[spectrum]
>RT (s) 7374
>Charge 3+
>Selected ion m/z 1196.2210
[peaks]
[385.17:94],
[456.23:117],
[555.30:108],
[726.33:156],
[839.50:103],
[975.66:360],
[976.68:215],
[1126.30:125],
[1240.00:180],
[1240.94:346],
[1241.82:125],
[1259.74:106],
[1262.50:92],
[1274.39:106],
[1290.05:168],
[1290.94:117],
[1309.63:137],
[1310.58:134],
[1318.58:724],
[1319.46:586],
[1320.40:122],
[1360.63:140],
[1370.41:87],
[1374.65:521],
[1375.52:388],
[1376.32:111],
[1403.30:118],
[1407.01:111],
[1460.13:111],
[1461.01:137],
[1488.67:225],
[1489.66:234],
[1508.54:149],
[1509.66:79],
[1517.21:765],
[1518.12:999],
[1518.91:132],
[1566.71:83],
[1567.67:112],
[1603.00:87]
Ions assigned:
385.17	b4
456.23	b5
555.30	b6
726.33	b9
839.50	b10
1126.30	y19 2+
1240.00	y21 2+
1290.05	y22 2+
1318.58	y23 2+
1374.65	y24 2+
1460.13	y26 2+
1488.67	y27 2+
1517.21	y28 2+
1566.71	y29 2+
1603.00	y13
Possible peptides:
* [-17.0265]-QASDAVGGGLLGVDLMETGDDYTVHEVNHTVEFK - 0.90
PTMs: cyclisation to pyroglutamate on the N-terminus | Theoretical neutral mass: 3585.6570 Da | Share of listed intensity explained: 40% | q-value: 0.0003 | Source protein: Lysine biosynthesis protein LysX (lysX, A0A558G954) | Species: Haloferax volcanii | Precursor neutral mass: 3585.641 Da | Residues the ladder does not order: Q1-D4, D14-L15, M16-D21, Y22-K34

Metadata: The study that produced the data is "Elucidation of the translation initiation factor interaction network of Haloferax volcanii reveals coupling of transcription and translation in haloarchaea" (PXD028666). The specimen is from Haloferax volcanii. Enzyme: trypsin. Instrument and fragmentation method: LTQ Orbitrap Velos, CID. Expect fragment mass errors of up to 0.5 m/z.